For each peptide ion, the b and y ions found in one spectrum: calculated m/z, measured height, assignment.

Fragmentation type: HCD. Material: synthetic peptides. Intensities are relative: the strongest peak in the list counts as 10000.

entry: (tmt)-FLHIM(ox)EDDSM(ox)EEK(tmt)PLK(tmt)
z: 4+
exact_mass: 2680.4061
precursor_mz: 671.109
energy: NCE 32
mass_to_charge: [314.194,370.736,376.276,444.254,472.339,490.323,508.775,536.860,566.289,586.413,601.381,623.802,627.382,674.899,699.341,718.415,740.466,775.929,833.442,897.963,971.481]
height: [7002,3000,2000,3999,3000,3999,1000,2000,2000,5000,2000,3000,10000,1000,1000,3000,2000,2000,3000,5000,3000]
ion: ["b3(2+)","b4(2+)","y1","b5(2+)","y4(2+)","b2","b6(2+)","y5(2+)","b7(2+)","y3","y6(2+)","b8(2+)","b3","y7(2+)","b13(3+)","y8(2+)","b4","y9(2+)","y10(2+)","y11(2+)","y12(2+)"]

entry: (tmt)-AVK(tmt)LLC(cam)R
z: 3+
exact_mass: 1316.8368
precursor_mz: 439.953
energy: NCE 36
mass_to_charge: [175.119,301.207,335.150,379.270,400.276,435.812,448.234,459.791,492.355,509.326,561.318,572.370]
height: [7100,2300,800,6699,2300,10000,900,1100,6802,2200,1300,3899]
ion: ["y1","b1","y2","b3(2+)","b2","b4(2+)","y3","y5(2+)","b5(2+)","y6(2+)","y4","b6(2+)"]

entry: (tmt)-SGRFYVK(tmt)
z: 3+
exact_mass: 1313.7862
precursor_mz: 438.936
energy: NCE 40
mass_to_charge: [265.666,317.202,339.200,374.224,376.276,420.732,471.292,475.344,499.803,530.325,638.407,785.476,840.457,939.525]
height: [2500,900,300,1400,10000,600,100,5698,500,300,2600,1300,300,300]
ion: ["b3(2+)","b1","b4(2+)","b2","y1","b5(2+)","y5(2+)","y2","y6(2+)","b3","y3","y4","b5","b6"]